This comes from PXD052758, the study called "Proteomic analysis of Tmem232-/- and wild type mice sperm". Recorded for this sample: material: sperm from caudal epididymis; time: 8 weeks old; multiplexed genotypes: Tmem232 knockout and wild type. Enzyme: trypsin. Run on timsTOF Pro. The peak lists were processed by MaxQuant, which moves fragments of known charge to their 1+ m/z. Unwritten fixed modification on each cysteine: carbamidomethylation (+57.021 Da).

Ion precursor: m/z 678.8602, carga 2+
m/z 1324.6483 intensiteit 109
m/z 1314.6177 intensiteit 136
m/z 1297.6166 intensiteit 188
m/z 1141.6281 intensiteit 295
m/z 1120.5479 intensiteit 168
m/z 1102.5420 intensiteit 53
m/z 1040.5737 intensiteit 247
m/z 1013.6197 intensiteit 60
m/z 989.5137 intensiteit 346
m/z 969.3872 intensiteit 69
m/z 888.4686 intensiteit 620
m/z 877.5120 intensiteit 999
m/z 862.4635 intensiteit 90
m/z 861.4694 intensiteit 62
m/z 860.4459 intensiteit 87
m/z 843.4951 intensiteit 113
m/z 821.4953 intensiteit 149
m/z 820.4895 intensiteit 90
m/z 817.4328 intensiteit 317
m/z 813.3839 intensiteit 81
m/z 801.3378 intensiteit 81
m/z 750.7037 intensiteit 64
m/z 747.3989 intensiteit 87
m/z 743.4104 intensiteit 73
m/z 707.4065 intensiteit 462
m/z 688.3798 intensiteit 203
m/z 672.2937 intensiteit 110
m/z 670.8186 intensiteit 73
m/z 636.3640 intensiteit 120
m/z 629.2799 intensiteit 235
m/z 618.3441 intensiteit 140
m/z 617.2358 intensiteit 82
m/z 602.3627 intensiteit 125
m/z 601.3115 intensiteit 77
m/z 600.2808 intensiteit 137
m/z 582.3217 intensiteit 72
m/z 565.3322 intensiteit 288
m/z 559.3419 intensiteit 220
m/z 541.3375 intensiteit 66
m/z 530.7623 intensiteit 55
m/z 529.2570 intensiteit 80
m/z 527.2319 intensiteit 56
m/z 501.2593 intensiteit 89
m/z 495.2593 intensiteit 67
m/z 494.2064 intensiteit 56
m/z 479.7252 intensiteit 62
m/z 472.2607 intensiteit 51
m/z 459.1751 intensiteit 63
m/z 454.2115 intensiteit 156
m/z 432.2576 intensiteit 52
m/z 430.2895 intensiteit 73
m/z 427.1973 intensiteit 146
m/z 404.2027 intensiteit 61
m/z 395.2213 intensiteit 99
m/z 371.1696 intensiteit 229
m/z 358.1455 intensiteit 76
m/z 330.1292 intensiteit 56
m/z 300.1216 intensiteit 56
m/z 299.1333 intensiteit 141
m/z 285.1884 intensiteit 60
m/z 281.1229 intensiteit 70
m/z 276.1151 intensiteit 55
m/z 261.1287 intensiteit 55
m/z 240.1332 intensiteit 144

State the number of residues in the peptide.
The peptide has 13 residues.

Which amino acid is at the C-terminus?
Lysine [K].

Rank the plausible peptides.
NTTYGLAAGLFTK
Estimated probability: 99%
Competing matches: none close

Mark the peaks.
b3-H2O	299.1333
b3-NH3	300.1216
y5	565.3322
y6	636.3640
y7	707.4065
y8	820.4895
y9	877.5120
y10	1040.5737
y11	1141.6281

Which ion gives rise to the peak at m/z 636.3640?
m/z 636.3640 is due to y6, that is, the last 6 residues (AGLFTK), charge 1+.

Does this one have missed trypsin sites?
Missed sites: 0.